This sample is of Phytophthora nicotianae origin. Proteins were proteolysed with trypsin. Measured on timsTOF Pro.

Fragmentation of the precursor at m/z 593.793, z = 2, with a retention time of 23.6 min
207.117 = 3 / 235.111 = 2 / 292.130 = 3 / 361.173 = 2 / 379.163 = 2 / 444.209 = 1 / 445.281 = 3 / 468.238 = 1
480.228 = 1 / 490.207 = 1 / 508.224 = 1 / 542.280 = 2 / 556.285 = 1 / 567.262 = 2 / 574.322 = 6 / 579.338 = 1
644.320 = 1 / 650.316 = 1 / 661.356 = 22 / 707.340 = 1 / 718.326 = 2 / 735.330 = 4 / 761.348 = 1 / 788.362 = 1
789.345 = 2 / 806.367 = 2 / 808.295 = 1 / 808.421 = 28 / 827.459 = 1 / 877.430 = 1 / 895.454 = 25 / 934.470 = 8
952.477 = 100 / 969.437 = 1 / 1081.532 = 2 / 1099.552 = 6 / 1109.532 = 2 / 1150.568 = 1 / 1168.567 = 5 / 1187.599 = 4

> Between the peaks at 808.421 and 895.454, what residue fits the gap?
The peaks are 87.033 apart, matching serine (S) with residue mass 87.032.

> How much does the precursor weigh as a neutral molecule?
The m/z less the proton mass (1.00728), all multiplied by 2, is 1185.571 Da.

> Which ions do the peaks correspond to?
y4 (445.281) | y5 (574.322) | y6 (661.356) | y7 (808.421) | y8 (895.454) | y9 (952.477) | y10 (1099.552) | b2 (235.111) | b3 (292.130) | b4 (379.163) | b9 (969.437) | y6-NH3 (644.320) | y9-H2O (934.470) | y10-H2O (1081.532) | b5-H2O (508.224) | int SENL (444.209)

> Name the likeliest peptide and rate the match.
{"SFGSFSENLAK": "99%"}

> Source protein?
GrxB family glutaredoxin (L914_13031, W2N0G5), residues 151 to 161 (not unique: other genes encoding it, 1).

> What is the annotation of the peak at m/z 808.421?
That peak, m/z 808.421, is y7: the last 7 residues (FSENLAK), charge 1+.

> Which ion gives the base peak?
It is y9 at m/z 952.477: the last 9 residues (GSFSENLAK), charge 1+.

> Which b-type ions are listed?
b2, b3, b4 and b9.